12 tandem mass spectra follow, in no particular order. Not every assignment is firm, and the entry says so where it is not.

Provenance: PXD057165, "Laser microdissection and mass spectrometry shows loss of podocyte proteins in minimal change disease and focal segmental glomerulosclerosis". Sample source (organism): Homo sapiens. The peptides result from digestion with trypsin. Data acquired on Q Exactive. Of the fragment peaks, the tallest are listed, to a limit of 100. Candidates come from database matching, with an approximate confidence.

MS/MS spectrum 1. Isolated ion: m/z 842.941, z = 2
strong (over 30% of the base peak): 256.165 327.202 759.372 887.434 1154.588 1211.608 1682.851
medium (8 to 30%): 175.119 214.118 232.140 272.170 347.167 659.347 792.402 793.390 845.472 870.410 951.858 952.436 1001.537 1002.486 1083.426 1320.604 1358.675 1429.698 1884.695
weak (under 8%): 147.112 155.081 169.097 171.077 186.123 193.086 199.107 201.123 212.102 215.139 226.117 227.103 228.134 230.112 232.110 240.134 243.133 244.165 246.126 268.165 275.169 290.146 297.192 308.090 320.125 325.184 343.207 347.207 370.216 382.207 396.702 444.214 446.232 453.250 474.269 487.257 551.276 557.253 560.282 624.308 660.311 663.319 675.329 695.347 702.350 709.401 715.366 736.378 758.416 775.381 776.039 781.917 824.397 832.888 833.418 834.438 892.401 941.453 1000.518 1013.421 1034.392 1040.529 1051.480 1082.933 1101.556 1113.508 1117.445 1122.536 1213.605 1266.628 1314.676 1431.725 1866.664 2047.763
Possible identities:
  VK(fo)AFGPGLQGGSAGSPAR (90%)
Calculated monoisotopic mass: 1683.8693 Da
Cleavages seen: 11 of 17
Labelled peaks:
- y(1)+, 175.119
- y(3)+, 343.207
- y(5)+, 487.257
- y(8)+, 702.350
- y(9)+, 759.372
- y(10)+, 887.434
- y(10)++, 444.214
- y(11)+, 1000.518
- y(13)+, 1154.588
- y(14)+, 1211.608
- y(15)+, 1358.675
- y(16)++, 715.366
- b(2)+, 256.165
- b(3)+, 327.202
- b(4)+, 474.269
- y(10)-NH3+, 870.410
- b(15)-NH3++, 663.319
- internal GP, 155.081
- internal PA, 169.097
- internal GPG, 212.102
- internal K(fo)A, 228.134
- internal PGL, 268.165
- internal GPGL, 325.184

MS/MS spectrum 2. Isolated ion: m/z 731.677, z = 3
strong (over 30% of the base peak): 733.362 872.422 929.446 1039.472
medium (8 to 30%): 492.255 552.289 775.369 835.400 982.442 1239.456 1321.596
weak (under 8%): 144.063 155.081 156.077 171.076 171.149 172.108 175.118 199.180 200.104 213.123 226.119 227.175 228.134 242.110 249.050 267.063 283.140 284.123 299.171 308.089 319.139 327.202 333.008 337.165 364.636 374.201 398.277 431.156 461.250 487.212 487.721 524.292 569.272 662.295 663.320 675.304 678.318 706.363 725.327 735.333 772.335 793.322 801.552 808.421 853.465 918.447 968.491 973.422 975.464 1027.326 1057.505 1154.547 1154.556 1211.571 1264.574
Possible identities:
  RGPP(ox)GAPGEM(ox)GPQGPPGEP(ox)GFR (70%)
Labelled peaks:
- y(1)+, 175.118
- y(4)+, 492.255
- y(6)+, 678.318
- y(7)+, 775.369
- y(8)+, 872.422
- y(9)+, 929.446
- y(10)+, 1057.505
- y(11)+, 1154.556
- y(12)+, 1211.571
- b(6)+, 552.289
- b(8)+, 706.363
- b(9)+, 835.400
- b(10)+, 982.442
- b(11)+, 1039.472
- b(13)+, 1264.574
- b(14)+, 1321.596
- y(11)-NH3++, 569.272
- y(14)-H2O++, 735.333
- b(10)-CH4SO+, 918.447
- b(11)-CH4SO+, 975.464
- a(6)+, 524.292
- internal GP, 155.081
- internal P(ox)G, 171.076
- internal PQ, 226.119
- internal GPQ, 283.140
- internal PGE, 284.123
- internal PGEM(ox), 431.156

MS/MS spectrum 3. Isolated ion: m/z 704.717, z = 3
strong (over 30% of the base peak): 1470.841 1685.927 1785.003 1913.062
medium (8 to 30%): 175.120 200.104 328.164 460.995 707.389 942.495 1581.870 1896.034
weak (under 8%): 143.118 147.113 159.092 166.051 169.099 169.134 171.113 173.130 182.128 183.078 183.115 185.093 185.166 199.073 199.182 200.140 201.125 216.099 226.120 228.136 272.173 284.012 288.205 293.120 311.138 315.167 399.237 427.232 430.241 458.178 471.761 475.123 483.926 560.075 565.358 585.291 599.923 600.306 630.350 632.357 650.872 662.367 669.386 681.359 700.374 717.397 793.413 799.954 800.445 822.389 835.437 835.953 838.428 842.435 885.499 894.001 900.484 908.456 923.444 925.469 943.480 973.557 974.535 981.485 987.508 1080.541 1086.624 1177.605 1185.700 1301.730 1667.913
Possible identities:
  AQQVSQGLDVLTAK(me)VENAAR (65%)
  AQQVSQGLDVLTAKVE(me)NAAR (20%)
The site of the modification is ambiguous.
Labelled peaks under the best match:
- y(1)+, 175.120
- y(9)+, 973.557
- y(10)+, 1086.624
- y(11)+, 1185.700
- y(12)++, 650.872
- y(14)+, 1470.841
- y(15)++, 799.954
- y(16)+, 1685.927
- y(17)+, 1785.003
- y(18)+, 1913.062
- b(2)+, 200.104
- b(3)+, 328.164
- b(4)+, 427.232
- y(15)-NH3+, 1581.870
- y(16)-H2O+, 1667.913
- y(18)-NH3+, 1896.034
- b(2)-NH3+, 183.078
- b(3)-NH3+, 311.138
- a(4)+, 399.237
- internal GL-CO, 143.118
- internal GL, 171.113
- internal QV-CO, 200.140
- internal SQ, 216.099
- internal QV, 228.136
- internal QVS, 315.167

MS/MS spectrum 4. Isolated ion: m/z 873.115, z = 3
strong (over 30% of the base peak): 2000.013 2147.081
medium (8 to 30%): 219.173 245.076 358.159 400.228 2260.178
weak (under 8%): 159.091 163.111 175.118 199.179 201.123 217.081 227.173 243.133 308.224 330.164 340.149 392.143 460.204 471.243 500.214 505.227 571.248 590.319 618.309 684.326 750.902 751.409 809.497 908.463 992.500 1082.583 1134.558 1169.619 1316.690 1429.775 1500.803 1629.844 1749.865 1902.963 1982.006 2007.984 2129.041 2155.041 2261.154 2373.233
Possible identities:
  DELLFPSWEALFSGSEGPLK(me)PGAR (85%)
Calculated monoisotopic mass: 2616.3224 Da
Cleavages seen: 15 of 23
Labelled peaks:
- y(1)+, 175.118
- y(4)+, 400.228
- y(8)+, 809.497
- y(11)+, 1082.583
- y(12)+, 1169.619
- y(13)+, 1316.690
- y(14)+, 1429.775
- y(15)+, 1500.803
- y(15)++, 750.902
- y(16)+, 1629.844
- y(17)++, 908.463
- y(18)+, 1902.963
- y(19)+, 2000.013
- y(20)+, 2147.081
- y(21)+, 2260.178
- y(22)+, 2373.233
- b(2)+, 245.076
- b(3)+, 358.159
- b(4)+, 471.243
- b(5)+, 618.309
- y(19)-H2O+, 1982.006
- b(3)-H2O+, 340.149
- a(2)+, 217.081
- a(3)+, 330.164
- a(5)+, 590.319
- internal LL-CO, 199.179
- internal LL, 227.173
- internal EL, 243.133
- internal PSWE, 500.214
- internal PSWEA, 571.248
- imm. W, 159.091
- y(15)++ M+1, 751.409

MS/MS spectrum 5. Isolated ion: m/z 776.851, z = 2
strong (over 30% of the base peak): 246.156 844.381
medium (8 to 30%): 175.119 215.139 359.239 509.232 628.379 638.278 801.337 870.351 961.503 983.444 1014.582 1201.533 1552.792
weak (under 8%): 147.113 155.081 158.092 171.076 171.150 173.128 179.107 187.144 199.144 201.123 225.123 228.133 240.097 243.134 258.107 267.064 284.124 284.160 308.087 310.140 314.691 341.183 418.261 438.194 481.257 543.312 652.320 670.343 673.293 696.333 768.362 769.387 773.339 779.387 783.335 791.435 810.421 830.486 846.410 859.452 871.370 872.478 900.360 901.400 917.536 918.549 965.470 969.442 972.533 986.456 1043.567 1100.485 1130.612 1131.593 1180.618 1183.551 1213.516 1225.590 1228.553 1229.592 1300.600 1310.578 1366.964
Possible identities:
  ELPPDQAEYC(triox)IAR (85%)
Calculated monoisotopic mass: 1551.6875 Da
Cleavages seen: 6 of 12
Labelled peaks:
- y(1)+, 175.119
- y(2)+, 246.156
- y(3)+, 359.239
- y(5)+, 673.293
- y(10)+, 1213.516
- y(11)+, 1310.578
- b(2)+, 243.134
- y(1)-NH3+, 158.092
- b(2)-H2O+, 225.123
- a(2)+, 215.139
- internal PPD, 310.140
- internal PPDQ, 438.194
- internal PPDQA, 509.232
- internal PPDQAE, 638.278

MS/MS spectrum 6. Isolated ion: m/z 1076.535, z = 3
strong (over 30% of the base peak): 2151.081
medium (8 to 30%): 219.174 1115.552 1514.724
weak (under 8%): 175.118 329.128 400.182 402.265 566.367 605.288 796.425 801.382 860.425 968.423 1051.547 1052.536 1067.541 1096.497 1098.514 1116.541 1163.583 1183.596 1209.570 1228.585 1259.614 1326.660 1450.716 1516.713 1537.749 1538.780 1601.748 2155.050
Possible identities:
  AN(deam)NNIDALEASIVISVSPSAGSPSAPGSSM(ox)PIR picked at isotope +1 (20%)
  ANN(deam)NIDALEASIVISVSPSAGSPSAPGSSM(ox)PIR picked at isotope +1 (20%)
  ANNN(deam)IDALEASIVISVSPSAGSPSAPGSSM(ox)PIR picked at isotope +1 (15%)
Labelled peaks under the best match:
- y(1)+, 175.118
- y(8)+, 860.425
- y(11)+, 1115.552
- y(13)+, 1259.614
- y(16)+, 1514.724
- y(17)+, 1601.748
- y(17)++, 801.382
- b(13)+, 1326.660
- y(8)-CH4SO+, 796.425
- y(11)-CH4SO+, 1051.547
- y(11)-NH3+, 1098.514
- y(17)-CH4SO+, 1537.749
- b(11)-H2O+, 1096.497
- b(12)-H2O+, 1209.570
- internal PSAGS, 400.182

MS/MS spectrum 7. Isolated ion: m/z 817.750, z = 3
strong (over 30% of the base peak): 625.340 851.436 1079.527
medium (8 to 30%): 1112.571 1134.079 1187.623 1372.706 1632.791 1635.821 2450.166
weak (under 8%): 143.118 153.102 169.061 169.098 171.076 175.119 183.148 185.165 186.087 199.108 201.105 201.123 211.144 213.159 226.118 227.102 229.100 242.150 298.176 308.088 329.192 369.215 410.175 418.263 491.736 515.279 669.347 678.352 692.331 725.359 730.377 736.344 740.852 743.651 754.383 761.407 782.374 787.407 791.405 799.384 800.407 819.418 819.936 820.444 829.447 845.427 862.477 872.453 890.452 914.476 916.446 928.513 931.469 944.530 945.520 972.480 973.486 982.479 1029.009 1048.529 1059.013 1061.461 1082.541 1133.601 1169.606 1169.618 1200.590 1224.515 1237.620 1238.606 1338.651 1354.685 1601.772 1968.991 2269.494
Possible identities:
  GQPLSPEK(me)YVTSAPMPEPQAPGR (75%)
  GQPLSPE(me)KYVTSAPMPEPQAPGR (15%)
The site of the modification is ambiguous.
Labelled peaks under the best match:
- y(1)+, 175.119
- y(3)+, 329.192
- y(6)+, 625.340
- y(7)+, 754.383
- y(8)+, 851.436
- y(9)+, 982.479
- y(9)++, 491.736
- y(10)+, 1079.527
- y(13)+, 1338.651
- y(18)+, 1968.991
- b(2)+, 186.087
- b(13)+, 1372.706
- b(2)-NH3+, 169.061
- b(7)-NH3+, 692.331
- internal AP, 169.098
- internal PL-CO, 183.148
- internal PE-CO, 199.108
- internal PM-CO, 201.105
- internal LS, 201.123
- internal PL, 211.144
- internal QP, 226.118
- internal PE, 227.102
- internal PM, 229.100
- internal PLS, 298.176
- internal PEK(me), 369.215

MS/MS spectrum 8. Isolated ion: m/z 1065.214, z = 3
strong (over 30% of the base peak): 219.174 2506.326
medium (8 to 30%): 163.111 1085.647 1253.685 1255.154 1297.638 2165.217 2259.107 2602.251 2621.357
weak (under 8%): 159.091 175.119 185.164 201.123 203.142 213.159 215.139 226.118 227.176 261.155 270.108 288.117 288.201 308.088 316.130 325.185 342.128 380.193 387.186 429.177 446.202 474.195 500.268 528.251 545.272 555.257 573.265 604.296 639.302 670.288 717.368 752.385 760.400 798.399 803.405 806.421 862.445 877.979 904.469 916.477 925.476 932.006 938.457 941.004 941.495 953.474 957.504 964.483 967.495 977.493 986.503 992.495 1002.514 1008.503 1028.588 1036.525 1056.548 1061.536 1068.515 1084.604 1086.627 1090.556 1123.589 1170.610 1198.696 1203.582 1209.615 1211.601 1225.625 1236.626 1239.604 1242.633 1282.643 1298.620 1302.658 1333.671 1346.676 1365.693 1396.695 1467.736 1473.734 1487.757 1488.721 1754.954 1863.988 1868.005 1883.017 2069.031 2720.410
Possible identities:
  GTEWVDPEDPTVIAENELLGAAAAIEAAAK(me)K (25%)
  GTEWVDPEDPTVIAENELLGAAAAIE(me)AAAKK (5%)
The site of the modification is ambiguous.
Labelled peaks under the best match:
- y(11)+, 1028.588
- y(13)+, 1198.696
- y(18)+, 1754.954
- y(18)++, 877.979
- y(22)+, 2165.217
- y(25)+, 2506.326
- y(25)++, 1253.685
- y(26)+, 2621.357
- y(27)+, 2720.410
- b(3)+, 288.117
- b(4)+, 474.195
- b(5)+, 573.265
- y(26)-NH3++, 1302.658
- b(3)-H2O+, 270.108
- b(5)-H2O+, 555.257
- b(6)-H2O+, 670.288
- a(4)+, 446.202
- a(5)+, 545.272
- internal DPE, 342.128
- imm. W, 159.091

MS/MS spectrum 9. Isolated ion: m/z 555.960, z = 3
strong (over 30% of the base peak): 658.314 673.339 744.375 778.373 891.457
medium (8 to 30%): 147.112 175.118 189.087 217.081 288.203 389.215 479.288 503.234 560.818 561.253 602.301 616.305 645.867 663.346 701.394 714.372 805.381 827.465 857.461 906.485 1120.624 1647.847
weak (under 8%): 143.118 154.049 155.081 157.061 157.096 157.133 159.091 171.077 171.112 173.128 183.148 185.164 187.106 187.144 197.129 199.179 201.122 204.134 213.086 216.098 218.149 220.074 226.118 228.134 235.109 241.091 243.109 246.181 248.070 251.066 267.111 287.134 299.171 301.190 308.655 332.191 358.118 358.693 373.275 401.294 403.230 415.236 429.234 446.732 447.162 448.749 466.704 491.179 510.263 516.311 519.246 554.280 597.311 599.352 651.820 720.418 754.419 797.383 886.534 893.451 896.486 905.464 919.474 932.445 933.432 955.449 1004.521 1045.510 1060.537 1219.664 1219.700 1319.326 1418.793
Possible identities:
  C(cam)SQAVYAAEK(me)VIGAGK (30%)
  C(cam)SQAVYAAE(me)KVIGAGK (10%)
The site of the modification is ambiguous.
Labelled peaks under the best match:
- y(1)+, 147.112
- y(2)+, 204.134
- y(4)+, 332.191
- y(9)+, 886.534
- y(10)++, 479.288
- y(11)+, 1120.624
- y(11)++, 560.818
- y(12)+, 1219.700
- y(13)++, 645.867
- y(14)+, 1418.793
- b(2)+, 248.070
- b(4)+, 447.162
- y(2)-NH3+, 187.106
- y(14)-NH3++, 701.394
- b(3)-H2O+, 358.118
- a(2)+, 220.074

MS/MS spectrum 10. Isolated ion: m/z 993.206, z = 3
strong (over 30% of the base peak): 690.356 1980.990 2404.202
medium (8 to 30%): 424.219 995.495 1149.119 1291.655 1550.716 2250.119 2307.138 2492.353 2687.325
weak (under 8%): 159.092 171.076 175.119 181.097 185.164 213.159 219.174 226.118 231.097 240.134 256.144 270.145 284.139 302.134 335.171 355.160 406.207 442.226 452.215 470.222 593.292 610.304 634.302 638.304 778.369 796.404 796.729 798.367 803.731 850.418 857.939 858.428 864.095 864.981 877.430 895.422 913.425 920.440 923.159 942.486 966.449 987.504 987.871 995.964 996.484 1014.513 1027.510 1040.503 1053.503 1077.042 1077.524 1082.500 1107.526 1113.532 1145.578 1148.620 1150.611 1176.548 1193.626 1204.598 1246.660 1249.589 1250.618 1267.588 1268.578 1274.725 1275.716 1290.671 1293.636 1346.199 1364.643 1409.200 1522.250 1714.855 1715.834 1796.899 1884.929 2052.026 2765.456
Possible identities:
  VLGESPVPHTVLNLK(me)EPLYVGGAPDFSK (25%)
  VLGESPVPHTVLNLKE(me)PLYVGGAPDFSK (5%)
The site of the modification is ambiguous.
Labelled peaks under the best match:
- y(5)+, 593.292
- y(8)+, 778.369
- y(9)+, 877.430
- y(10)+, 1040.503
- y(12)+, 1250.618
- y(13)++, 690.356
- y(21)++, 1148.620
- y(23)+, 2492.353
- y(23)++, 1246.660
- y(26)+, 2765.456
- b(2)+, 213.159
- y(25)-NH3++, 1346.199
- b(22)-NH3++, 1149.119
- b(25)-NH3++, 1290.671
- a(2)+, 185.164

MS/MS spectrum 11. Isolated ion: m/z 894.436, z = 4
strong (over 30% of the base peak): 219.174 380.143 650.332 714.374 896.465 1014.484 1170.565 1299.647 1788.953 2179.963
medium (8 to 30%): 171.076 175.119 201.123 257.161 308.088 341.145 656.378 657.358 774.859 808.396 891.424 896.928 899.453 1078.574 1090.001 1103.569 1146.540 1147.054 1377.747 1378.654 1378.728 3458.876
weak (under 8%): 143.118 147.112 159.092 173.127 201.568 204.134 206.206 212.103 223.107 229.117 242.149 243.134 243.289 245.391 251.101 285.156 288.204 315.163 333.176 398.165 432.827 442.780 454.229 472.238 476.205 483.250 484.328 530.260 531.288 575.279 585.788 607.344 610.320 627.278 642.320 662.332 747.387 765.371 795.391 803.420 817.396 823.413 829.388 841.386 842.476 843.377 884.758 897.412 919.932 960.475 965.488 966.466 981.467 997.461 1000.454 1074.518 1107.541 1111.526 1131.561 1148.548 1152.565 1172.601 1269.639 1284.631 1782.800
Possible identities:
  EDKVPGPLEIPSGM(ox)EDAGPGADIIGVN(deam)GQGPNLEGK (90%)
Calculated monoisotopic mass: 3573.7145 Da
Cleavages seen: 15 of 35
Labelled peaks:
- y(1)+, 147.112
- y(2)+, 204.134
- y(3)+, 333.176
- y(6)+, 657.358
- y(7)+, 714.374
- y(9)+, 899.453
- y(10)+, 1014.484
- y(12)+, 1170.565
- y(12)++, 585.788
- b(4)+, 472.238
- b(9)+, 965.488
- b(9)++, 483.250
- b(10)+, 1078.574
- b(17)++, 891.424
- b(18)++, 919.932
- b(22)++, 1090.001
- b(23)++, 1146.540
- y(3)-H2O+, 315.163
- y(10)-NH3+, 997.461
- y(12)-H2O+, 1152.565
- y(14)-H2O+, 1378.728
- y(15)-H2O++, 747.387
- y(21)-H2O++, 981.467
- b(4)-H2O+, 454.229
- b(10)-NH3++, 531.288
- internal GPG, 212.103
- internal DAGP, 341.145
- internal PGPLEI, 607.344

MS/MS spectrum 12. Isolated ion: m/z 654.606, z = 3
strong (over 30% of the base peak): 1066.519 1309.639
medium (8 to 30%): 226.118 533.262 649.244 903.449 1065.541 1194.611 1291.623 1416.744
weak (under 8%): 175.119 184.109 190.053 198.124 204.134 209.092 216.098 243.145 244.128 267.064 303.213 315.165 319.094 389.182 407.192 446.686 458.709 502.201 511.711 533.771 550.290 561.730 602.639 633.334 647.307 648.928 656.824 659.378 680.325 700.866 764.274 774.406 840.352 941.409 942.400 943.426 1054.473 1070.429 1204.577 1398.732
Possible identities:
  C(cam)C(cam)K(me)ADDKETC(cam)FAEEGK (70%)
  C(cam)C(cam)KAD(me)DKETC(cam)FAEEGK (15%)
The site of the modification is ambiguous.
Labelled peaks under the best match:
- y(2)+, 204.134
- y(5)+, 533.262
- y(6)+, 680.325
- y(7)+, 840.352
- y(8)+, 941.409
- y(9)+, 1070.429
- b(5)+, 649.244
- b(6)+, 764.274
- b(7)++, 446.686
- b(9)++, 561.730
- y(3)-H2O+, 315.165
- b(8)-H2O++, 502.201
- p-NH3+++, 648.928